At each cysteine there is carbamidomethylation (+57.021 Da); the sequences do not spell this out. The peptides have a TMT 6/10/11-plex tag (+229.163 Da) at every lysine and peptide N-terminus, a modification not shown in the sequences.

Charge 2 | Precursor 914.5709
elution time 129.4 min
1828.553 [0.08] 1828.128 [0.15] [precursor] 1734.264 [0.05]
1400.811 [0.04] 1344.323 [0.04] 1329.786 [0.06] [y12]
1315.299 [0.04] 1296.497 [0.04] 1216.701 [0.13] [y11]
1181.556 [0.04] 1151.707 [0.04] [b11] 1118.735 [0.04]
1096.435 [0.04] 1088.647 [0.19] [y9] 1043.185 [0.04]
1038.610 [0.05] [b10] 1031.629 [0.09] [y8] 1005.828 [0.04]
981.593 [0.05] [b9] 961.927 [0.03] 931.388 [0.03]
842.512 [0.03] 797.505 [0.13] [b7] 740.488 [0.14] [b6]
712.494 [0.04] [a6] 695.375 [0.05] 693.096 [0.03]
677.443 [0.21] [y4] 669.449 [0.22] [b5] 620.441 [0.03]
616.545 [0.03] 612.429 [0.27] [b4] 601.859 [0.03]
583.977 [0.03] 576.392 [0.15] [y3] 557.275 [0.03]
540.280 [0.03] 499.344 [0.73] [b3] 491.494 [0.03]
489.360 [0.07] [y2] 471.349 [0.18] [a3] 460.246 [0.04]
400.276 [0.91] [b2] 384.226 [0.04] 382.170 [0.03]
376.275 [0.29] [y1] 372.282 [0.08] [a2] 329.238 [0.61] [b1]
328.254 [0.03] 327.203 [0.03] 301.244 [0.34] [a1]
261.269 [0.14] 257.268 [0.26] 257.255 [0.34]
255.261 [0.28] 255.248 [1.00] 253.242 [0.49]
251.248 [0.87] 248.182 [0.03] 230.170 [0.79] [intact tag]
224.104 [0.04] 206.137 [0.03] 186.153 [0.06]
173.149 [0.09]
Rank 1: VAVIGAGPSGLTSIK
Estimated probability: 99%
Molecular formula: C77[13C]8H148N18[15N]2O23
Calculated monoisotopic mass: 1827.1235 Da
Intensity explained: 56%
Bond coverage: 13 of 14
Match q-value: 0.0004
Stretches of unproven order: P8-S9

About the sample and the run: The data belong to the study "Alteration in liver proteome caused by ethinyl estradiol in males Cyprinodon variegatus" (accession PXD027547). Sample source (organism): Cyprinodon variegatus. Sample details: run type: fraction series; material: liver; sex: male; TMT mix: 5 ethinyl estradiol 100 ng/L pools and 5 solvent control (DMSO) pools; time: 7 days exposure. The sample was digested using trypsin. The data come from LTQ Orbitrap Elite.